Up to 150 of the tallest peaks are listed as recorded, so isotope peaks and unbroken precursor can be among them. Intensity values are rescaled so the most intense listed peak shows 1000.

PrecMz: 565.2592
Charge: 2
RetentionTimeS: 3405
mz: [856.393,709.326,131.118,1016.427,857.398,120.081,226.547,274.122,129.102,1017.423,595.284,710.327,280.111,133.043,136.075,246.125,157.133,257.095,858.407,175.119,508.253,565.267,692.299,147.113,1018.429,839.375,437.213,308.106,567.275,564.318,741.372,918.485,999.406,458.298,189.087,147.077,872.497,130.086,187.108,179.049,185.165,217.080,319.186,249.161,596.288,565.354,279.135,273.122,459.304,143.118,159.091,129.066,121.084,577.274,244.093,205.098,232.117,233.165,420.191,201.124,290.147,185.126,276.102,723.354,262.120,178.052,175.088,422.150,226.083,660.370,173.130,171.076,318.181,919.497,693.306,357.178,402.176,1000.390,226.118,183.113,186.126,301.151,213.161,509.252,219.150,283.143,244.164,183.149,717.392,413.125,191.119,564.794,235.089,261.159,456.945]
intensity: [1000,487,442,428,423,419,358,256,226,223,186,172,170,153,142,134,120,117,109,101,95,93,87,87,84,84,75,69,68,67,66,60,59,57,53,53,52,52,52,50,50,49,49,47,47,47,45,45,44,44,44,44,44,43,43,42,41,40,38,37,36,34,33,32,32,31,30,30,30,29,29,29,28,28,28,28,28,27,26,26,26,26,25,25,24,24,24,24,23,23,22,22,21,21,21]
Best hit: IC(+57.02)FNSAFRD
Estimated confidence: almost certain
Competing matches: none
Modifications: carbamidomethylation on C2
Elemental formula: C49H72N14O15S
Theoretical neutral mass: 1128.5022 Da
Precursor error: +1.4 ppm
Share of listed intensity explained: 57%
Cleavages seen: 7 of 8
Source protein: Transporter component (Ferpe_0830, H9UBQ3)
Protein positions: 21-29
Cleavage: one end was not made by the enzyme
Identified fragments:
120.081 imm F
121.084 imm F iso1
133.043 imm C(cam)
246.125 a2
262.120 int(FN)
273.122 y2-NH3
274.122 b2
280.111 int(C(+57.02)F-CO)
290.147 y2
308.106 int(C(+57.02)F)
420.191 y3-NH3
422.150 int(C(+57.02)FN)
437.213 y3
508.253 y4
509.252 y4 iso1
577.274 y5-H2O
595.284 y5
596.288 y5 iso1
692.299 y6-NH3
693.306 y6-NH3 iso1
709.326 y6
710.327 y6 iso1
839.375 y7-NH3
856.393 y7
857.398 y7 iso1
858.407 y7 iso2
999.406 y8-NH3
1016.427 y8
1017.423 y8 iso1
1018.429 y8 iso2

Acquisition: In terms of species, the sample is from Fervidobacterium pennivorans DSM 9078. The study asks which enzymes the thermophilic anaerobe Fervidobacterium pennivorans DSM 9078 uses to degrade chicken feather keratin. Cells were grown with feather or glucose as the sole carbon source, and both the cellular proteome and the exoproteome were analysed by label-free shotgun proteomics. Peptides were produced with trypsin as the protease. Spectra from Orbitrap Exploris 480.